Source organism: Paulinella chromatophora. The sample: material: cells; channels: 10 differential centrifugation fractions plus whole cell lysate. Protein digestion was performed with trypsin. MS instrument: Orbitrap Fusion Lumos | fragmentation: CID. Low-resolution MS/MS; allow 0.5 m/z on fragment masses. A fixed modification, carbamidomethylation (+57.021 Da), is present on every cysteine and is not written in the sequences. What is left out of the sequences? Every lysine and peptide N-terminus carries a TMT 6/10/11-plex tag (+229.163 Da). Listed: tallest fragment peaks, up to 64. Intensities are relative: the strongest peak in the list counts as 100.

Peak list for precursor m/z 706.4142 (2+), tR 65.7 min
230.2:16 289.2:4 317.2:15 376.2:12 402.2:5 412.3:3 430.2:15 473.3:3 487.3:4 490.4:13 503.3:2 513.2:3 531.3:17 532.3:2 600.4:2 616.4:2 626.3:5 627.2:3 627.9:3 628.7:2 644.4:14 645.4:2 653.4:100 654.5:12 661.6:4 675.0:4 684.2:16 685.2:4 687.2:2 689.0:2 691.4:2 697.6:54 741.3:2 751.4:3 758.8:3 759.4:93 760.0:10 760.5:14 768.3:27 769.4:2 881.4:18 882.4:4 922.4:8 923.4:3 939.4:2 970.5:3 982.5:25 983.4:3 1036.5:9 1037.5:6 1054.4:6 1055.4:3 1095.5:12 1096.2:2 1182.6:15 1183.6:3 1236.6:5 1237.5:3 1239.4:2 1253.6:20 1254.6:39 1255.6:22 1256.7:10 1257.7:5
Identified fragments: 376.2: y1 +K | 490.4: y2 +N | 653.4: y3 +Y | 768.3: y4 +D | 881.4: y5 +L | 982.5: y6 +T | 1095.5: y7 +L | 317.2: b1 +S | 430.2: b2 +L | 531.3: b3 +T | 644.4: b4 +L | 759.4: b5 +D | 922.4: b6 +Y | 1036.5: b7 +N | 473.3: y2-NH3 | 751.4: y4-NH3 | 412.3: b2-H2O | 513.2: b3-H2O | 626.3: b4-H2O | 741.3: b5-H2O | 289.2: a1 | 402.2: a2 | 503.3: a3 | 616.4: a4 | 697.6: prec-H2O²⁺ | 532.3: b3 M+1 | 645.4: b4 M+1 | 654.5: y3 M+1 | 769.4: y4 M+1 | 882.4: y5 M+1 | 923.4: b6 M+1 | 983.4: y6 M+1 | 1037.5: b7 M+1
Proposed peptides: {"SLTLDYNK": 0.99}
Formula: C58[13C]8H108N12[15N]2O19
Precursor error: +1.0 ppm
Share of listed intensity explained: 68%
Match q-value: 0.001
Source protein: ATP synthase gamma chain, chloroplastic (atpC, B1X3Y7)
Position in protein: 288-295